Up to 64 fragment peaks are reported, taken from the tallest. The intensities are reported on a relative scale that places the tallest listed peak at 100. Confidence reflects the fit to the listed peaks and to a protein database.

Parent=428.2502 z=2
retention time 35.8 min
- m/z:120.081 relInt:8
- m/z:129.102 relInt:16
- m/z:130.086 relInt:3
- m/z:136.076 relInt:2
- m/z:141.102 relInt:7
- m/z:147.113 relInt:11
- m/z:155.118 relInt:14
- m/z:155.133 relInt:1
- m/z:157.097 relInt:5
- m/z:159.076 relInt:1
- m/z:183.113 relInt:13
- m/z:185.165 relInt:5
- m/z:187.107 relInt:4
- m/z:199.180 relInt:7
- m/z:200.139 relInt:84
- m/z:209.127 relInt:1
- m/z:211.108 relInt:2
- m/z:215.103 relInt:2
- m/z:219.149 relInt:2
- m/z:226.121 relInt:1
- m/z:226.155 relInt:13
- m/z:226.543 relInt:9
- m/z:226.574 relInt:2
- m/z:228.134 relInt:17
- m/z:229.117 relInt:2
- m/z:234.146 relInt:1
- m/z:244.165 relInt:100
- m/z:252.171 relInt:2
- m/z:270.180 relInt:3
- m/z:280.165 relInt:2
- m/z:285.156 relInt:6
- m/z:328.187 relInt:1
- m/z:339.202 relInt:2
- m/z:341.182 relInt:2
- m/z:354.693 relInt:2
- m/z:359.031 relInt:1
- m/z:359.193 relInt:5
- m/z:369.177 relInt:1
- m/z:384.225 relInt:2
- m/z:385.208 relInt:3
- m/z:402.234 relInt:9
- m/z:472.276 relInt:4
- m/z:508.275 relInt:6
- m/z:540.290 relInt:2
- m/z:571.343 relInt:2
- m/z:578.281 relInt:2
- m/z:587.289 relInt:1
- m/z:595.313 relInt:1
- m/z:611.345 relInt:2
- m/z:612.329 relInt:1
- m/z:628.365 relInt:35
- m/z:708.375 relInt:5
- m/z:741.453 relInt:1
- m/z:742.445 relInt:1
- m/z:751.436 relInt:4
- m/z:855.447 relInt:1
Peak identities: y1 +K = 147.11, y2 +P = 244.17, y3 +D = 359.19, y4 +I = 472.28, y5 +V = 571.34, y6 +G = 628.37, y7 +I = 741.45, b2 +NI = 228.13, b3 +G = 285.16, b4 +V = 384.23, b6 +ID = 612.33, y1-H2O = 129.10, y1-NH3 = 130.09, y2-H2O = 226.16, y3-H2O = 341.18, y6-NH3 = 611.35, b2-NH3 = 211.11, b6-NH3 = 595.31, a2 = 200.14, internal GV = 157.10, internal ID = 229.12, internal IGV = 270.18, internal GVID = 385.21
Sequence: NIGVIDPK [secure, 99%]
Elemental formula: C38H66N10O12
Theoretical neutral mass: 854.4862 Da
Intensity explained: 72%
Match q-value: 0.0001
Source protein: NADH:ubiquinone oxidoreductase, NADH-binding (51 kD) subunit (Ferpe_1116, H9UCH4)
Species: Fervidobacterium pennivorans
Neutral mass: 854.486 Da
Probably co-isolated: IVDVFPAHQQK (3+, m/z 427.90): b3 = 328.19, y4 = 540.29, y6 = 708.38, y7 = 855.45

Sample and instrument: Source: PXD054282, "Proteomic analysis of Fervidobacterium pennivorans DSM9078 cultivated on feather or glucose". This sample is of Fervidobacterium pennivorans DSM 9078 origin. Sample details: strain: DSM 9078; genome: CP003260. The protease used was trypsin. Spectra from Orbitrap Exploris 480.